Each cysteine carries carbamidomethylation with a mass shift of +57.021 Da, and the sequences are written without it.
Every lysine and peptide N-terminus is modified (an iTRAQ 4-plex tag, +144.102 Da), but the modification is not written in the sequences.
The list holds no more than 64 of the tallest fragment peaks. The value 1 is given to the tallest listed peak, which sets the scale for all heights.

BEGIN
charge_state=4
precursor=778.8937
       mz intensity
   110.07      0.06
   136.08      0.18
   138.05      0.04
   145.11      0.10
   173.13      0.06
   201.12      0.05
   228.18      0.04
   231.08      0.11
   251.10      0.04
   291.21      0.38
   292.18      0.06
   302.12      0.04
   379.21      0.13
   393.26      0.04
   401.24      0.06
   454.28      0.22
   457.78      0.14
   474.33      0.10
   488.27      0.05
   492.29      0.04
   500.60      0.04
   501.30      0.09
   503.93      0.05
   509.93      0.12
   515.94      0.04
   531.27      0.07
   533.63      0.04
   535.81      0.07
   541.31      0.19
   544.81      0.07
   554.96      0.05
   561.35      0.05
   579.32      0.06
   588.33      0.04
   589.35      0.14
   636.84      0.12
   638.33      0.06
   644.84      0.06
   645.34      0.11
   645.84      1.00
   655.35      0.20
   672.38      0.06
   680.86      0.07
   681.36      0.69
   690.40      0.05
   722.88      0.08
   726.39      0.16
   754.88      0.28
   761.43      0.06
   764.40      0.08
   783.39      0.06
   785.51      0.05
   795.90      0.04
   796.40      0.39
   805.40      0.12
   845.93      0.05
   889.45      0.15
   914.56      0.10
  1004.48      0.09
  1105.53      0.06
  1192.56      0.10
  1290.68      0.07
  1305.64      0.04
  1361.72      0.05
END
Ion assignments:
immonium Y 136.08
tag ion 145.11
internal-TV-CO 173.13
internal-TV 201.12
internal-SY 251.10
y1 291.21
b5++ 393.26
internal-VLST 401.24
y2 454.28
b6++ 457.78
b2 474.33
b7-H2O++ 492.29
b7++ 501.30
b8-H2O++ 535.81
y3 541.31
b8++ 544.81
b9-H2O++ 579.32
b9++ 588.33
b10-H2O++ 636.84
y4-NH3 638.33
b10++ 645.84
y4 655.35
b11++ 681.36
y5 726.39
b12++ 754.88
b5 785.51
b13-H2O++ 796.40
b13++ 805.40
b14-H2O++ 845.93
y6 889.45
b6 914.56
y7 1004.48
y8 1105.53
y9 1192.56
b10 1290.68
y10 1305.64
b11 1361.72
Plausible peptides:
  GKPTLESSSDAM[+15.9949]TVVLSTDYANSYK: 0.99
Modified residues: oxidation on M12
Calculated mass: 3111.5647 Da
Error: -6.1 ppm
Backbone bonds with an ion: 20 of 24
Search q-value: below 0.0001
From protein: CUB and zona pellucida-like domain-containing protein 1 (Cuzd1, P70412)
Protein's organism: Mus musculus
Order not shown by the fragments: G1-K2, P3-L5

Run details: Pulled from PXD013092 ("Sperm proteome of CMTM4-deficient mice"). Species: Mus musculus. Experimental condition: material: sperm; itraq mix: Cmtm4 knockout and wild type. The protein sample was treated with trypsin for digestion. Mass spectrometer: Q Exactive.